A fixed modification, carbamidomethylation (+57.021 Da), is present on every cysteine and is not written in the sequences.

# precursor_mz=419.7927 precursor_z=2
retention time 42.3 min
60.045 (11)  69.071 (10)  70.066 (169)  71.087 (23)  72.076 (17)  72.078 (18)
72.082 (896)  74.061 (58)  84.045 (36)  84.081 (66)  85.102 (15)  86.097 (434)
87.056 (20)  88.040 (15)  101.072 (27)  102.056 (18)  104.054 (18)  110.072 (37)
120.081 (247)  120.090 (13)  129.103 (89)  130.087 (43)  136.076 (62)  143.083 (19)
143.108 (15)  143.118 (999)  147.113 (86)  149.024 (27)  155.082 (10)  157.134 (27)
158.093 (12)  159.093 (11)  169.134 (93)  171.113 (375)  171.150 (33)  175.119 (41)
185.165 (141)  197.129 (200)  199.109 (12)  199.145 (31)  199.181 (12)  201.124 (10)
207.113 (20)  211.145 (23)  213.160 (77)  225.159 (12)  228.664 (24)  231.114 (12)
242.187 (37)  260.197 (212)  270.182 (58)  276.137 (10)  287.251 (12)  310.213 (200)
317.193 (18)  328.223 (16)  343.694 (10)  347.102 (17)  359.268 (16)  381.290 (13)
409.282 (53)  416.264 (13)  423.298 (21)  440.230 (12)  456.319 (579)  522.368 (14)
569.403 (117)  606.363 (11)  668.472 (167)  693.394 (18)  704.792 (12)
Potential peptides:
1. AVVIPVLK	0.99
Modified residues: none
Chemical formula: C41H75N9O9
Precursor mass error: +2.5 ppm
Explained intensity: 83%
Backbone bonds with an ion: 6 of 7
Order not shown by the fragments: A1-V2
Assignments: {"a2": 143.118, "imm. V": 72.082, "y4": 456.319, "imm. L/I": 86.097, "b2": 171.113, "y2": 260.197, "PV internal": 197.129, "VIP internal": 310.213, "imm. P": 70.066, "y6": 668.472, "VI-28 internal": 185.165, "y5": 569.403, "PV-28 internal": 169.134, "y1-18": 129.103, "y1": 147.113, "VI internal": 213.160, "imm. K-17": 84.081, "b3": 270.182, "VVIP internal": 409.282, "y1-17": 130.087, "a3": 242.187, "VV-28 internal": 171.150, "VV internal": 199.145, "y4^2": 228.664, "IP internal": 211.145, "IPVL internal": 423.298, "y3": 359.268}

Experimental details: Digestion was done with trypsin. Frag. method: HCD.